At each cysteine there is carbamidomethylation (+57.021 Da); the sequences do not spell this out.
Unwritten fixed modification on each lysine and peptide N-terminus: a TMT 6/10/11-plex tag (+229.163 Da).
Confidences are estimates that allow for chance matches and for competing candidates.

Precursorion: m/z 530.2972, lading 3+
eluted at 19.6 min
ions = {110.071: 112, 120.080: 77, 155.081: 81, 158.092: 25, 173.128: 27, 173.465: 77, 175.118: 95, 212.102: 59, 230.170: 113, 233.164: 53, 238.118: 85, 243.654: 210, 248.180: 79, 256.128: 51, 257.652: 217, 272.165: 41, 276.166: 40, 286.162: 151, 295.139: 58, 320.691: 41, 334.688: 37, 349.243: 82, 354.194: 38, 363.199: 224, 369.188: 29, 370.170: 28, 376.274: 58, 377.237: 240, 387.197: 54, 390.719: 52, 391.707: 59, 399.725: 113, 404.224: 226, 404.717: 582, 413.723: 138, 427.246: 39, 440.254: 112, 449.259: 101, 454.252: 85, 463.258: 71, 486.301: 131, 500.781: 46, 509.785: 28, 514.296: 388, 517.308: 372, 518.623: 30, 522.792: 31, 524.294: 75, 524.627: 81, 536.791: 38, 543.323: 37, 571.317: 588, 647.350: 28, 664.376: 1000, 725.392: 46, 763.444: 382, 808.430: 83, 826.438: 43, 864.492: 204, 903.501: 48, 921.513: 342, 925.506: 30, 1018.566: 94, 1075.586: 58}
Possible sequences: {"FHGPGTVFIQTR": "99%"}
Chemical formula: C71[13C]4H114N19[15N]O18 | Calculated monoisotopic mass: 1587.8725 Da | Precursor neutral mass: 1587.870 Da | Order not fixed by the main ion series: none
Marked peaks: imm. H = 110.071 | imm. F = 120.080 | GP internal = 155.081 | y1-NH3 = 158.092 | y1 = 175.118 | GPG internal = 212.102 | cleaved tag = 230.170 | PGT-H2O internal = 238.118 | PGT internal = 256.128 | b2²⁺ = 257.652 | y2 = 276.166 | b3²⁺ = 286.162 | b4²⁺ = 334.688 | a1 = 349.243 | b5-H2O²⁺ = 354.194 | b5²⁺ = 363.199 | b1 = 377.237 | y3-NH3 = 387.197 | y3 = 404.224 | b6-H2O²⁺ = 404.717 | b6²⁺ = 413.723 | b7-H2O²⁺ = 454.252 | b7²⁺ = 463.258 | a2 = 486.301 | y9-H2O²⁺ = 500.781 | y9²⁺ = 509.785 | b2 = 514.296 | y4 = 517.308 | prec-H2O³⁺ = 524.294 | prec-NH3³⁺ = 524.627 | b8²⁺ = 536.791 | a3 = 543.323 | b3 = 571.317 | y5-NH3 = 647.350 | y5 = 664.376 | b5 = 725.392 | y6 = 763.444 | b6-H2O = 808.430 | b6 = 826.438 | y7 = 864.492 | y8-H2O = 903.501 | y8 = 921.513 | b7 = 925.506 | y9 = 1018.566 | y10 = 1075.586

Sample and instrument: Sample source (organism): Thermochaetoides thermophila. Digested with trypsin. MS2 spectra: HCD, acquired on Q Exactive Plus.